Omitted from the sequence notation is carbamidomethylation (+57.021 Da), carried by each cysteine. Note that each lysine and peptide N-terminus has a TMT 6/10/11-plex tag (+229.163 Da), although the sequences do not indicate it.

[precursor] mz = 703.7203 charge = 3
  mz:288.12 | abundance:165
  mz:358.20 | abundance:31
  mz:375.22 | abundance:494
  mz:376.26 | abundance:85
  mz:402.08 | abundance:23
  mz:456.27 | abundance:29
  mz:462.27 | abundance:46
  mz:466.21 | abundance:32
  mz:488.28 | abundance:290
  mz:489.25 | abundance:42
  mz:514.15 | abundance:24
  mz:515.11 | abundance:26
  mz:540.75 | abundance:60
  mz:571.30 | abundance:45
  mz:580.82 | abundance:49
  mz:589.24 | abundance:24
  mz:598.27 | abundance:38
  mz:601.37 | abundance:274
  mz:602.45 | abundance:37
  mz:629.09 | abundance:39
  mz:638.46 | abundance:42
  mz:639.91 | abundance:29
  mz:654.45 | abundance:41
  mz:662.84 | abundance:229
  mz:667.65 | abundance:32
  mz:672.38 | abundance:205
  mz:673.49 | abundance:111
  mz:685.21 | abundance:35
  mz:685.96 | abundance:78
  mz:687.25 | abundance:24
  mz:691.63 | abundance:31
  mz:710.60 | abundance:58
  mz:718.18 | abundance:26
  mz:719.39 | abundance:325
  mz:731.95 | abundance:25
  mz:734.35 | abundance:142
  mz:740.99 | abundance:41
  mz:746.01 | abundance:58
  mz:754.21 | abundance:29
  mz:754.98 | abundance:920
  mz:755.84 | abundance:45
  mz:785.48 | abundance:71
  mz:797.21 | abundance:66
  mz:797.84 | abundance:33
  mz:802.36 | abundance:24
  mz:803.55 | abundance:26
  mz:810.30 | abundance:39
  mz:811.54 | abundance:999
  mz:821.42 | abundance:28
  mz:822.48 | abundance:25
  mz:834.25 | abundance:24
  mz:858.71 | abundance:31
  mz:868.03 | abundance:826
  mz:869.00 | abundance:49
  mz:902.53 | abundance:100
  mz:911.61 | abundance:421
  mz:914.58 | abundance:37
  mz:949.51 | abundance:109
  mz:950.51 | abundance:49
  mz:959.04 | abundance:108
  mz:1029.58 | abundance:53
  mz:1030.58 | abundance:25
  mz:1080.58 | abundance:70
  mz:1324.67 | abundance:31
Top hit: IIDYSQMDELALLSLR
Confidence in the match: confident, 99%
Also possible: none found
Elemental formula: C91[13C]4H158N21[15N]O29S
Theoretical neutral mass: 2108.1390 Da
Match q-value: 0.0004
From protein: Protein RRP5 homolog (PDCD11, Q14690)
Protein's organism: Homo sapiens
Residues the ladder does not order: I1-I2, L15-R16
Ion assignments: 288.12 [y2 +LR], 375.22 [y3 +S], 488.28 [y4 +L], 601.37 [y5 +L], 672.38 [y6 +A], 785.48 [y7 +L], 914.58 [y8 +E], 1029.58 [y9 +D], 580.82 [y10 2+ +M], 456.27 [b2 +II], 571.30 [b3 +D], 734.35 [b4 +Y], 821.42 [b5 +S], 949.51 [b6 +Q], 1080.58 [b7 +M], 598.27 [b8 2+ +D], 1324.67 [b9 +E], 662.84 [b9 2+], 719.39 [b10 2+ +L], 754.98 [b11 2+ +A], 811.54 [b12 2+ +L], 868.03 [b13 2+ +L], 911.61 [b14 2+ +S], 358.20 [y3-NH3], 589.24 [b8-H2O 2+], 802.36 [b12-H2O 2+], 902.53 [b14-H2O 2+], 959.04 [b15-H2O 2+], 376.26 [y3 isotope], 489.25 [y4 isotope], 602.45 [y5 isotope], 673.49 [y6 isotope], 950.51 [b6 isotope], 1030.58 [y9 isotope]

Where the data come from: The sample was taken from Homo sapiens. Live SH-SY5Y cells treated with probe (5 µM) ± competitor (25 µM) 30 min; lysis, CuAAC click to biotin-azide, MeOH/CHCl3 precipitation, reduction/alkylation, streptavidin enrichment, on-bead trypsin digestion, TMT labelling, fractionation; Orbitrap Fusion Lumos. Experimental condition: strain: SH-SY5Y; material: cell lysate; extract: streptavidin enrichment of probe-labelled proteins. Proteolytic enzyme: trypsin. Measured on Orbitrap Fusion Lumos (CID). Fragment tolerance: 0.5 m/z.